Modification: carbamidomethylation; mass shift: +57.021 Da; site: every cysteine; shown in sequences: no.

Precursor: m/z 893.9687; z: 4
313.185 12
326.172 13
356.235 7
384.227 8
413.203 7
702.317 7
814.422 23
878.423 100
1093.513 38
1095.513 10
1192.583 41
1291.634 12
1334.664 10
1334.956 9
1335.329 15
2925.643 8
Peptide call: ETLSSGQQTQVNLASGLIAGLAAAVVSQPADTM(ox)LSK
Match confidence: 60%
Alternative assignments: something else (prob. 40%)
Matched peaks: 313.185 is int(AGLA); 326.172 is b(3)-H2O; 413.203 is b(4)-H2O; 878.423 is y(8); 1093.513 is y(10); 1192.583 is y(11); 1291.634 is y(12)

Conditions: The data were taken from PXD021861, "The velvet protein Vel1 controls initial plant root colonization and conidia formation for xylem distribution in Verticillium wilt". Species of origin: Verticillium dahliae JR2. Sample conditions: strain: JR2; material: mycelium; medium: potato dextrose medium; time: 72 h growth; extract: GFP-Trap affinity pull-down. Enzymatic digestion was performed using trypsin. MS/MS acquired on Q Exactive HF. Multiply charged fragments may be listed at their singly charged m/z, since the data were charge-deconvoluted.